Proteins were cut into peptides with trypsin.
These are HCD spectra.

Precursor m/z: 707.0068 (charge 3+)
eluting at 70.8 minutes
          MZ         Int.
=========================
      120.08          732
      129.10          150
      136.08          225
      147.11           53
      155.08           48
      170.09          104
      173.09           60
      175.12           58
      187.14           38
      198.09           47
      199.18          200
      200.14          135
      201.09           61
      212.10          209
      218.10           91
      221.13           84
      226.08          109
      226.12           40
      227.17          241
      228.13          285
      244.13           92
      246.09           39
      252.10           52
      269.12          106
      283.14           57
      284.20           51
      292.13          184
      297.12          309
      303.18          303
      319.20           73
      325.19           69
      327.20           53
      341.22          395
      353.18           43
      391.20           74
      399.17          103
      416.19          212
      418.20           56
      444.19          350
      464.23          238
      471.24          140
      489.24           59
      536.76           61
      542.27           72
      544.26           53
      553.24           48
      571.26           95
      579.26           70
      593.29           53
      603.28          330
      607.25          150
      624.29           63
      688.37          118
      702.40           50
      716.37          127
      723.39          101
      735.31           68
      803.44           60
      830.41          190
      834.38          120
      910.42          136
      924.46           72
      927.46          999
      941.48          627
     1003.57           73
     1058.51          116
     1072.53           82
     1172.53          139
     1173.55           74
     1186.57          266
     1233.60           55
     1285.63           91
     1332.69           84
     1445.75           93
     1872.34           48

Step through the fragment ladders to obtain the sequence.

With m/z 707.0068 and charge 3+, the precursor has a neutral mass of 2117.999 Da.

Reading from the C-terminal end, the y series starts at water plus a proton (19.018):
y1 175.12: +156.10 = R
y2 303.18: +128.06 = Q
y3 418.20: +115.02 = D
y4 489.24: +71.04 = A
y5 603.28: +114.04 = N
y6 716.37: +113.09 = L/I
y7 830.41: +114.04 = N
y8 927.46: +97.05 = P
y9 1058.51: +131.05 = M
y11 1285.63: +227.12 = a gap (could be A + R, or L/I + N, or Q + V, in either order)
MH+ minus the last y ion: 833.38 = residues left unassigned

We read the b series from the N-terminus, starting from a proton (1.007):
b? 226.08: +225.07 = residues left unassigned
b? 297.12: +71.04 = A
b? 444.19: +147.07 = F
b? 607.25: +163.06 = Y
b? 735.31: +128.06 = Q
b? 834.38: +99.07 = V

These steps get as far as (225.07 Da)AFYQV(227.12 Da)MPNLNADQR, leaving the gaps open. L stands for leucine or isoleucine, which have the same mass.

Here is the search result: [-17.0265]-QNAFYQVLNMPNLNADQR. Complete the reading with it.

Gap 225.07 -> [-17.0265]-QN (225.075)
Gap 227.12 -> LN (227.127)
Whole peptide: calculated 2117.995 Da, measured 2117.999.

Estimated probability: 99%
Assignments:
mz,ion
175.12,y1
303.18,y2
418.20,y3
489.24,y4
603.28,y5
716.37,y6
830.41,y7
927.46,y8
464.23,y8(2+)
1058.51,y9
1172.53,y10
1285.63,y11
226.08,b2
297.12,b3
444.19,b4
607.25,b5
735.31,b6
834.38,b7
198.09,a2
269.12,a3
416.19,a4
200.14,internal QV-CO
212.10,internal PN
218.10,internal NM-CO
228.13,internal QV
246.09,internal NM
292.13,internal YQ
327.20,internal VLN
341.22,internal QVL
391.20,internal YQV
120.08,imm(F)
136.08,imm(Y)